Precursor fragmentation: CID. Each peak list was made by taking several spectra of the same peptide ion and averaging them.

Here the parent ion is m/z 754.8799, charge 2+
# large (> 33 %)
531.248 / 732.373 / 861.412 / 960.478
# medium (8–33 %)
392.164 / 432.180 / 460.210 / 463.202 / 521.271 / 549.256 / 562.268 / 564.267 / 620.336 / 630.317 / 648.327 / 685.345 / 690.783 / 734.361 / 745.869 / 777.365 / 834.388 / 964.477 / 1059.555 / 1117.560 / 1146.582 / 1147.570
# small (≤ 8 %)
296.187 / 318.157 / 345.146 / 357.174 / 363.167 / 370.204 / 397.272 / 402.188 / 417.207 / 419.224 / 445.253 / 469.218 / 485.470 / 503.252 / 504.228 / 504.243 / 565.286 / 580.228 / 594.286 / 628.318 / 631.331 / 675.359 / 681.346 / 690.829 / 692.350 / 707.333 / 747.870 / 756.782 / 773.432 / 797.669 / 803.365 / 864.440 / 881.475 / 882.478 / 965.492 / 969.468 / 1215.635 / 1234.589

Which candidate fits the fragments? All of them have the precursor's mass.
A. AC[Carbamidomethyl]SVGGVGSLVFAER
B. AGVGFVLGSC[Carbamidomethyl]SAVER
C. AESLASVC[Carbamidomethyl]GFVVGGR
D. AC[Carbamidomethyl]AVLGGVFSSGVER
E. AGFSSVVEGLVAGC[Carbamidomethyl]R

E

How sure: firm
Peaks accounted for: y9 (960.478) | y8 (861.412) | y7 (732.373) | b6-18 (531.248) | y10 (1059.555) | y5 (562.268) | y4 (463.202) | b6 (549.256) | y3 (392.164) | y11 (1146.582) | precursor-18(2+) (745.869) | y10-18(2+) (521.271) | b9 (834.388) | b7-18 (630.317) | b7 (648.327) | a7 (620.336) | b5-18 (432.180) | b8 (777.365) | y11+i (1147.570) | b12 (1117.560) | y6 (675.359) | b4 (363.167) | y13(2+) (690.829) | b4-18 (345.146) | b7-18+i (631.331) | y11-17(2+) (565.286)